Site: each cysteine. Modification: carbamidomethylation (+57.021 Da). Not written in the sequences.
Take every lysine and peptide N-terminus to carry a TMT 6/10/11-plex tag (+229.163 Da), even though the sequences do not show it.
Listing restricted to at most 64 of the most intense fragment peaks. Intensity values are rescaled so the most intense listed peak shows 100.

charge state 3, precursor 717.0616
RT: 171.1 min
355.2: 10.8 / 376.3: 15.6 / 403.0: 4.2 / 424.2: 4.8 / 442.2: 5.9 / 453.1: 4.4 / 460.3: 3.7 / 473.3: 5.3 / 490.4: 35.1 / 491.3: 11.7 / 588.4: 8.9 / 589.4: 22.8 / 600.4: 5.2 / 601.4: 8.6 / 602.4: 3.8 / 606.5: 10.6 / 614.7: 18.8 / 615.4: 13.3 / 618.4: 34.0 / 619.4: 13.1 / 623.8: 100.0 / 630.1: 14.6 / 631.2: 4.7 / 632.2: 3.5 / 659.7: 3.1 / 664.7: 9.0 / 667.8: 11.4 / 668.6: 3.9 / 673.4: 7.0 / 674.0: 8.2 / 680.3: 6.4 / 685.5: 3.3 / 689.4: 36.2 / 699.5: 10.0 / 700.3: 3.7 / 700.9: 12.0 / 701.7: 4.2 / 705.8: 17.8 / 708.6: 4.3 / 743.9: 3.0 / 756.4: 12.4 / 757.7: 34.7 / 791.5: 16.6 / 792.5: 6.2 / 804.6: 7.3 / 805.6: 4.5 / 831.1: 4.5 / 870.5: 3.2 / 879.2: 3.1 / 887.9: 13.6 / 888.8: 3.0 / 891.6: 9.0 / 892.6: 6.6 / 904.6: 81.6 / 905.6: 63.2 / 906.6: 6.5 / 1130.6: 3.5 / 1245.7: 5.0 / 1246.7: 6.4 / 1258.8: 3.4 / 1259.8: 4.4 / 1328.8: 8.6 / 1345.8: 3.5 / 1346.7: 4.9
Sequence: TFLEALPQESWQNK, confident
Modified residues: only the fixed ones
Error: +0.4 ppm
Cleavages seen: 7 of 13
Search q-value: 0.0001
Protein match: Caspase-10 (CASP10, Q92851)
Location: 222-235
Taxon: Homo sapiens
Observed mass: 2148.163 Da
Residues whose order the peaks leave open: T1-A5, P7-E9
Marked peaks: 376.3 [y1], 403.0 [y4(2+)], 460.3 [b2-H2O], 473.3 [y2-NH3], 490.4 [y2], 491.3 [y2 isotope], 601.4 [y3-NH3], 602.4 [y3-NH3 isotope], 618.4 [y3], 619.4 [y3 isotope], 623.8 [y8(2+)], 630.1 [b9(2+)], 673.4 [b10(2+)], 757.7 [b11-H2O(2+)], 791.5 [b5], 792.5 [b5 isotope], 804.6 [y4], 805.6 [y4 isotope], 887.9 [b13(2+)], 891.6 [y5], 892.6 [y5 isotope], 904.6 [b6], 1130.6 [y7-H2O], 1245.7 [y8], 1258.8 [b9], 1328.8 [b10-NH3], 1345.8 [b10]

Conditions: Organism(s): Homo sapiens. Protein digestion was performed with trypsin. The instrument in this experiment was Orbitrap Fusion Lumos; ions were fragmented by CID. Expect fragment mass errors of up to 0.5 m/z.